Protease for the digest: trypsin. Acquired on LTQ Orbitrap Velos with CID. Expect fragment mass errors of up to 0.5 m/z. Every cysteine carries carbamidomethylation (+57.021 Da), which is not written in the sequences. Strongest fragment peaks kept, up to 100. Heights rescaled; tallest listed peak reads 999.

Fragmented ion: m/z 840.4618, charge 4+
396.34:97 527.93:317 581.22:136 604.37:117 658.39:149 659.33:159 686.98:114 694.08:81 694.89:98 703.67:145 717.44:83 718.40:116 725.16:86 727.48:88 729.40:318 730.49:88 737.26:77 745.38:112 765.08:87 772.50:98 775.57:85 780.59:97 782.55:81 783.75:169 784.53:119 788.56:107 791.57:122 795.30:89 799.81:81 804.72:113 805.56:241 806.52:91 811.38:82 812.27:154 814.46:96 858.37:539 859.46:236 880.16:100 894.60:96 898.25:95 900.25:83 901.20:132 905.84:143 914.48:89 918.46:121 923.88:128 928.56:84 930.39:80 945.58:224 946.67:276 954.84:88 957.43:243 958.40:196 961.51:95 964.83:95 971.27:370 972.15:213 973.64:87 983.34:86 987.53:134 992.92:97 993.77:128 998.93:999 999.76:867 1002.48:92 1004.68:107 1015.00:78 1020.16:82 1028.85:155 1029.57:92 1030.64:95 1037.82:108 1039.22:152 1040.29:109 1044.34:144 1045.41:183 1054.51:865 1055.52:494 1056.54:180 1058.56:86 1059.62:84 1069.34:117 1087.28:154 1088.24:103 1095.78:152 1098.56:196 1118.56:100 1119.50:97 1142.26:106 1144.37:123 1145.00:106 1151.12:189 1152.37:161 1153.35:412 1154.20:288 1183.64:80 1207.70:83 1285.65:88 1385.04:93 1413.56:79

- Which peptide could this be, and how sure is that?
  * DIK[Label:13C(6)15N(2)]PQLELIEDEEK[Label:13C(6)15N(2)]LK[Label:13C(6)15N(2)]ETEPVEAYVIQK[Label:13C(6)15N(2)], probability 99%

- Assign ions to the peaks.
  y3 at 396.34 | y9^2 at 527.93 | y5 at 658.39 | y6 at 729.40 | y6+i at 730.49 | y7 at 858.37 | y7+i at 859.46 | y8 at 957.43 | b16^2 at 973.64 | y25^3 at 998.93 | y9 at 1054.51 | y9+i at 1055.52 | b9 at 1058.56 | y19^2 at 1151.12 | b19^2 at 1153.35 | y10 at 1183.64 | y20^2 at 1207.70

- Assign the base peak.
  At m/z 998.93 the ion is y25^3, which denotes the last 25 residues (PQLELIEDEEKLKETEPVEAYVIQK), charge 3+.